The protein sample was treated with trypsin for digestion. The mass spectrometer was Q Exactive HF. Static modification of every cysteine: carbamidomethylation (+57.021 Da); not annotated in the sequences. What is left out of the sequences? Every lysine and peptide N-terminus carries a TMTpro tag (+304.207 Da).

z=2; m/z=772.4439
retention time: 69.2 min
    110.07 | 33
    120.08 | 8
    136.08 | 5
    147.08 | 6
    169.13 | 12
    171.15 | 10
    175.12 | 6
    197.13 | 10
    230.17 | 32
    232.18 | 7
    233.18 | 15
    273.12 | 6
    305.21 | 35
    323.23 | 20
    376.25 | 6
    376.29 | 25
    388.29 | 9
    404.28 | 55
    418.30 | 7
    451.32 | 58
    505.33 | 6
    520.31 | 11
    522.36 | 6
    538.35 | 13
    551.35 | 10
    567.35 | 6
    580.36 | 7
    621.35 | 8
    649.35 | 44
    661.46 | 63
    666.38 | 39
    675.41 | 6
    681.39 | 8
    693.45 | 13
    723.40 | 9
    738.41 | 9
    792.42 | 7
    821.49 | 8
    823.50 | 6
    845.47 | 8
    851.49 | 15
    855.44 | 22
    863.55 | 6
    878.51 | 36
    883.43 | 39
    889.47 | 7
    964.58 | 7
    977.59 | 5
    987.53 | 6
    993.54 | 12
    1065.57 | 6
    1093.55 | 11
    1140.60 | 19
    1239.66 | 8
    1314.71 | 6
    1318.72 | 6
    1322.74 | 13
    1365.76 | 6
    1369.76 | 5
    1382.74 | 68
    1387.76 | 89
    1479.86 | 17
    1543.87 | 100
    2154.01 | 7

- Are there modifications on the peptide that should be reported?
  No, there is none to report.

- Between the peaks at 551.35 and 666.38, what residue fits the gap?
  Taking the difference yields 115.03, in agreement with aspartate (D), residue mass 115.03.

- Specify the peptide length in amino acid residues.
  8 residues.

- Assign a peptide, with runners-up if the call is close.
  VFDGCPLK
Probability: 0.99
Lower-ranked matches: -

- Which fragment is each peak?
  1543.87 prec, 661.46 y3, 451.32 y1, 404.28 b1, 883.43 b5, 666.38 b3, 878.51 y5, 305.21 whole tag, 376.29 a1, 855.44 a5, 1140.60 y7, 993.54 y6, 551.35 b2, 723.40 b4, 120.08 immonium F, 821.49 y4
Probably mixed in: VYNGILEK [z=2] - 567.35 b2, 580.36 y2, 681.39 b3, 693.45 y3, 738.41 b4, 851.49 b5, 863.55 y5, 964.58 b6, 977.59 y6